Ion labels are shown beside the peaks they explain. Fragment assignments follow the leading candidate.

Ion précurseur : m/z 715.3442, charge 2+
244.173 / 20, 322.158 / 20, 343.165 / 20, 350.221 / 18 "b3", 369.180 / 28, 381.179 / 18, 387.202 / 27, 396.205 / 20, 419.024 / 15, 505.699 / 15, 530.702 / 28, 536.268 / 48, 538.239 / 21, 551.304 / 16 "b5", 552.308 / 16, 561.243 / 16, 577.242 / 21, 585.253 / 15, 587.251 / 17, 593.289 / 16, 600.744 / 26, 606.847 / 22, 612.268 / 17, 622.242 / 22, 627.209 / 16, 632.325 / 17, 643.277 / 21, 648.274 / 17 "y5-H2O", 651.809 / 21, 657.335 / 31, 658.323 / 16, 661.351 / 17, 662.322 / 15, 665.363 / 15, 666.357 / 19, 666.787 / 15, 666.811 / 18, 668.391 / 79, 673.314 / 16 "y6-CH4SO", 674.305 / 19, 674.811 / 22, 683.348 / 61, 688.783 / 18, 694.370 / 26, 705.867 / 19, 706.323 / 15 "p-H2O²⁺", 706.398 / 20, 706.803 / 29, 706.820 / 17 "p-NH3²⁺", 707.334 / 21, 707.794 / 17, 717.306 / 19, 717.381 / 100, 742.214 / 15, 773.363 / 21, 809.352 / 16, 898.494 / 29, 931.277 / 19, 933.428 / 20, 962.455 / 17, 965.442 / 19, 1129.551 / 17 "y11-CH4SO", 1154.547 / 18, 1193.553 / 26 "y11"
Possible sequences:
- HVINSAAAQM[Oxidation]EDK (90%)
Elemental formula: C58H96N18O22S
Calculated monoisotopic mass: 1428.6667 Da
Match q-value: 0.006
From protein: Maestro heat-like repeat-containing protein family member 1 (MROH1, Q8NDA8)

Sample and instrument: The origin of the sample is Homo sapiens. The enzyme used for digestion was trypsin. The spectra were recorded on timsTOF Pro.